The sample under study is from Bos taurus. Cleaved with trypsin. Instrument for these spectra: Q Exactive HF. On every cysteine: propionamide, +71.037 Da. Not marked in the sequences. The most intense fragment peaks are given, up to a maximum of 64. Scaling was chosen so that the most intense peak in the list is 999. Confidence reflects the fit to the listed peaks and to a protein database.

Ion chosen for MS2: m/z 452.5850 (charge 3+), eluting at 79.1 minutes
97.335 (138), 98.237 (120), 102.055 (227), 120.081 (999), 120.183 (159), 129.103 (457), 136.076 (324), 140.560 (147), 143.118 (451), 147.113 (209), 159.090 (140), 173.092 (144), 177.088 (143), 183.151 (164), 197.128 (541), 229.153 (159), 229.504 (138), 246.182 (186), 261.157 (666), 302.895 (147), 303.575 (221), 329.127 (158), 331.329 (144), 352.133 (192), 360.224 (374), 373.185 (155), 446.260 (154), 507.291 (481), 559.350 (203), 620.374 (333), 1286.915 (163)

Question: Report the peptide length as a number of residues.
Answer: 12 residues.

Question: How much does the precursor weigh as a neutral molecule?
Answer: Result 1354.733 Da; calc: (m/z − 1.00728) × 3.

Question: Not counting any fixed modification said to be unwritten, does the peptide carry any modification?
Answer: Negative.

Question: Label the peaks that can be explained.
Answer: 120.081 is imm F; 261.157 is y2; 507.291 is y4; 129.103 is y1-H2O; 360.224 is y3; 620.374 is y5; 136.076 is imm Y; 147.113 is y1; 352.133 is b3; 446.260 is y8 2+

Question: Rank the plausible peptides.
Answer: {"MGYISALLFVNK": 0.99}

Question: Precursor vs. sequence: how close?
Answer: Theoretical m/z = 452.5846, thus error = +0.9 ppm.

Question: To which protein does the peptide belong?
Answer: Glutathione S-transferase LANCL1 (LANCL1, F1MVX2), residues 156 to 167.

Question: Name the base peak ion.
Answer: m/z 120.081 represents imm F, namely the immonium ion of phenylalanine.